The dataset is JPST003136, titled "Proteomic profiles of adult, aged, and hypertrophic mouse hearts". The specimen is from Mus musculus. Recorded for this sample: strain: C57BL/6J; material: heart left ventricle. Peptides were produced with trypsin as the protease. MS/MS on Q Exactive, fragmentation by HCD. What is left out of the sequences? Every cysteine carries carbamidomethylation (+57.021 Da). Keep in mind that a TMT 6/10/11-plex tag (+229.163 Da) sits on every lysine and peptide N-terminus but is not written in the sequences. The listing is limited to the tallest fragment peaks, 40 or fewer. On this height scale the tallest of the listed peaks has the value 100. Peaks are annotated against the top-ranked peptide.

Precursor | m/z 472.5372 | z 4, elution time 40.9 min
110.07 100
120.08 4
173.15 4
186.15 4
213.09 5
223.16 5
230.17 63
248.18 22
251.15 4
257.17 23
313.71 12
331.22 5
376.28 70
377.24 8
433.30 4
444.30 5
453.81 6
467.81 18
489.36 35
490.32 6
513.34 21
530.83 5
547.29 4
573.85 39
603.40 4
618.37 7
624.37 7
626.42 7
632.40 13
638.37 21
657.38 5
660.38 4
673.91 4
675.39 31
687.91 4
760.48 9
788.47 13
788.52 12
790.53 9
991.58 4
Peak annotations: [(376.28, "y1"), (513.34, "y2"), (257.17, "y2^2+"), (377.24, "b1"), (490.32, "b2"), (467.81, "b4^2+"), (573.85, "b6^2+"), (638.37, "b7^2+"), (687.91, "b8^2+"), (213.09, "int. PN[Deamidated]"), (657.38, "int. SKPN[Deamidated]"), (110.07, "Imm-H"), (120.08, "Imm-F"), (230.17, "whole tag")]
Interpretation: FISKPN[Deamidated]EVHK, probability 0.98
Modified residues: deamidation on N6 | Theoretical neutral mass: 1886.1234 Da | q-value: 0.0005 | Protein's organism: Mus musculus